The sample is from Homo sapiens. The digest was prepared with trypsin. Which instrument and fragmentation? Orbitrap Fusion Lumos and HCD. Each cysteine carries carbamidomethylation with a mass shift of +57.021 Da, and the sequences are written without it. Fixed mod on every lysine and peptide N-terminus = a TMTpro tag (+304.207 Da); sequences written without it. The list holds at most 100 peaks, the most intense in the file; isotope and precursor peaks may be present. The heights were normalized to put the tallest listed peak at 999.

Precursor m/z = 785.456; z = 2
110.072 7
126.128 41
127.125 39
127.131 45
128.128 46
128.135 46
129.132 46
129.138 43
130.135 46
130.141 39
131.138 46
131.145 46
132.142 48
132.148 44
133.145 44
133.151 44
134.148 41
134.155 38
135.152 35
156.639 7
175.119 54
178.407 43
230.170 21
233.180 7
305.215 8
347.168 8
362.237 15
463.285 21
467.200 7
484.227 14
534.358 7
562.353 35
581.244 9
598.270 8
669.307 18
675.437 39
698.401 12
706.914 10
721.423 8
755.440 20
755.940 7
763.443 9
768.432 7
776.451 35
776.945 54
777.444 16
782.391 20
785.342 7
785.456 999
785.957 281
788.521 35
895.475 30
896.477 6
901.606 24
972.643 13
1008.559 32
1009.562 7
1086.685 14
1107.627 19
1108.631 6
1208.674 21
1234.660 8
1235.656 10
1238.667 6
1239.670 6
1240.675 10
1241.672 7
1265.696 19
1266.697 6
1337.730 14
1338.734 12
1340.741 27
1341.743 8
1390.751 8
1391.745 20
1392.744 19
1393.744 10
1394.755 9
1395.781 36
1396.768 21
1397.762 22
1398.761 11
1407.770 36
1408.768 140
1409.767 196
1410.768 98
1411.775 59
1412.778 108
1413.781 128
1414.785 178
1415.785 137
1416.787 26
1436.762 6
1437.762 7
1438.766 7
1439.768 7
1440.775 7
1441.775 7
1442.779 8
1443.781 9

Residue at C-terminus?
Residue: arginine (R).

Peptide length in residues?
Residues: 12.

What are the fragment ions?
* 175.119 = y1 +R
* 347.168 = y3 +GD
* 484.227 = y4 +H
* 598.270 = y5 +N
* 669.307 = y6 +A
* 782.391 = y7 +I
* 895.475 = y8 +I
* 1008.559 = y9 +I
* 1107.627 = y10 +V
* 1208.674 = y11 +T
* 362.237 = b1 +G
* 463.285 = b2 +T
* 562.353 = b3 +V
* 675.437 = b4 +I
* 788.521 = b5 +I
* 901.606 = b6 +I
* 972.643 = b7 +A
* 1086.685 = b8 +N
* 1395.781 = b11 +HGD
* 698.401 = b11^2
* 467.200 = y4-NH3
* 581.244 = y5-NH3
* 534.358 = a3
* 776.451 = precursor-H2O^2
* 776.945 = precursor-NH3^2
* 785.456 = precursor^2
* 110.072 = immonium H
* 305.215 = cleaved tag
* 126.128 = reporter
* 127.125 = reporter
* 127.131 = reporter
* 128.128 = reporter
* 128.135 = reporter
* 129.132 = reporter
* 129.138 = reporter
* 130.135 = reporter
* 130.141 = reporter
* 131.138 = reporter
* 131.145 = reporter
* 132.142 = reporter
* 132.148 = reporter
* 133.145 = reporter
* 133.151 = reporter
* 134.148 = reporter
* 134.155 = reporter
* 135.152 = reporter
* 777.444 = precursor-NH3^2 isotope
* 785.957 = precursor^2 isotope
* 896.477 = y8 isotope
* 1009.562 = y9 isotope
* 1108.631 = y10 isotope

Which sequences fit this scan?
GTVIIIANHGDR, 99%

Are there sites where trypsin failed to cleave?
None present.